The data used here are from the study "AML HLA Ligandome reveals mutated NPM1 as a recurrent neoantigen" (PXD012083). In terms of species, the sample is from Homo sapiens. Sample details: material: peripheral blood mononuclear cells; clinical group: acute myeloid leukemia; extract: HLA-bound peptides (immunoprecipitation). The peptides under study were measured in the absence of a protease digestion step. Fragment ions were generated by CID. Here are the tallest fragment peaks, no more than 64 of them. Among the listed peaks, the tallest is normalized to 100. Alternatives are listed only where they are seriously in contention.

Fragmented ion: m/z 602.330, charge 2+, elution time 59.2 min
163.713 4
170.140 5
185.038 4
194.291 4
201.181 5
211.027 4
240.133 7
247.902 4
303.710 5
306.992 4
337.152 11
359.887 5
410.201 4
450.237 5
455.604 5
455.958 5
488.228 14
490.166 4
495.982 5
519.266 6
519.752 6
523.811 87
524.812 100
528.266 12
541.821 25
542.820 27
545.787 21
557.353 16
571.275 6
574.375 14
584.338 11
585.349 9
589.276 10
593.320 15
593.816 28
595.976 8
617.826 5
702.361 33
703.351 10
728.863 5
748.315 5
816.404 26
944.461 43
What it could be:
1. RMAETLNQKL (0.98)
Matched intensity: 29%; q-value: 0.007; Observed mass: 1202.645 Da; Order not shown by the fragments: R1-E4, K9-L10
Labelled peaks: 488.23 -> b4; 528.27 -> b9-NH3++; 589.28 -> b5; 593.32 -> precursor-H2O++; 593.82 -> precursor-NH3++; 702.36 -> b6; 816.40 -> b7; 944.46 -> b8